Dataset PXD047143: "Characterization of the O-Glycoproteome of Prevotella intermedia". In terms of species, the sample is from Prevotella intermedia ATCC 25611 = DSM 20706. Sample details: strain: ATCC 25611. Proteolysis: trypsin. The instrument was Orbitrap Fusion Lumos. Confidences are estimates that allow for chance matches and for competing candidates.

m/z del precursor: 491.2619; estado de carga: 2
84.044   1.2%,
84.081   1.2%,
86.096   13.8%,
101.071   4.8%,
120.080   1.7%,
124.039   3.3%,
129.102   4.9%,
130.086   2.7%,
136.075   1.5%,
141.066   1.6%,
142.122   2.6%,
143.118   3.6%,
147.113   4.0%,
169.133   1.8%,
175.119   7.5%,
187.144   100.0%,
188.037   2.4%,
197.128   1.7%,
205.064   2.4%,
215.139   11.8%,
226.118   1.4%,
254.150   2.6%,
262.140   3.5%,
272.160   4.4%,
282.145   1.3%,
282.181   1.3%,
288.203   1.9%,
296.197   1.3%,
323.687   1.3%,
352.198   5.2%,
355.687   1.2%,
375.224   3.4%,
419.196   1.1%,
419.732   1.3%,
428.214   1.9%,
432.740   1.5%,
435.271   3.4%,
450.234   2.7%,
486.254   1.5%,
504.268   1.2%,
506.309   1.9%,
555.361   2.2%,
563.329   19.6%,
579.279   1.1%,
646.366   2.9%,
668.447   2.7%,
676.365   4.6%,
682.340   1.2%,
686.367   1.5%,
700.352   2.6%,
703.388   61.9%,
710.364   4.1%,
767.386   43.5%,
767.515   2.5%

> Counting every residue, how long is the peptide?
The peptide is 9 residues long.

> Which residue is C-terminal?
Arginine, symbol R.

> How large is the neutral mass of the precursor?
The expression (m/z − 1.00728) × 2 evaluates to 980.509 Da.

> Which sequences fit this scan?
TIGM[Oxidation]GAFLR
Estimated probability: 0.99
Other candidates: -

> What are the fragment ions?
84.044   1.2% n/a,
84.081   1.2% n/a,
86.096   13.8% immonium L/I,
101.071   4.8% n/a,
120.080   1.7% immonium F,
124.039   3.3% n/a,
129.102   4.9% n/a,
130.086   2.7% n/a,
136.075   1.5% n/a,
141.066   1.6% n/a,
142.122   2.6% n/a,
143.118   3.6% n/a,
147.113   4.0% n/a,
169.133   1.8% n/a,
175.119   7.5% y1,
187.144   100.0% a2,
188.037   2.4% n/a,
197.128   1.7% b2-H2O,
205.064   2.4% int GM[Oxidation],
215.139   11.8% b2,
226.118   1.4% n/a,
254.150   2.6% b3-H2O,
262.140   3.5% n/a,
272.160   4.4% b3,
282.145   1.3% n/a,
282.181   1.3% n/a,
288.203   1.9% y2,
296.197   1.3% n/a,
323.687   1.3% y6-CH4SO^2+,
352.198   5.2% n/a,
355.687   1.2% y6^2+,
375.224   3.4% n/a,
419.196   1.1% b4,
419.732   1.3% n/a,
428.214   1.9% n/a,
432.740   1.5% n/a,
435.271   3.4% y3,
450.234   2.7% n/a,
486.254   1.5% n/a,
504.268   1.2% n/a,
506.309   1.9% y4,
555.361   2.2% n/a,
563.329   19.6% y5,
579.279   1.1% n/a,
646.366   2.9% y6-CH4SO,
668.447   2.7% n/a,
676.365   4.6% n/a,
682.340   1.2% n/a,
686.367   1.5% n/a,
700.352   2.6% n/a,
703.388   61.9% y7-CH4SO,
710.364   4.1% y6,
767.386   43.5% y7,
767.515   2.5% n/a

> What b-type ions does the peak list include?
b2, b3 and b4.

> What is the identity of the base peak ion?
The peak at m/z 187.144 comes from a2, that is, the first 2 residues (TI), charge 1+, minus CO.

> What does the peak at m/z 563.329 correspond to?
m/z 563.329 = y5; the last 5 residues (GAFLR), charge 1+.

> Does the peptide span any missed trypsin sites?
No, none.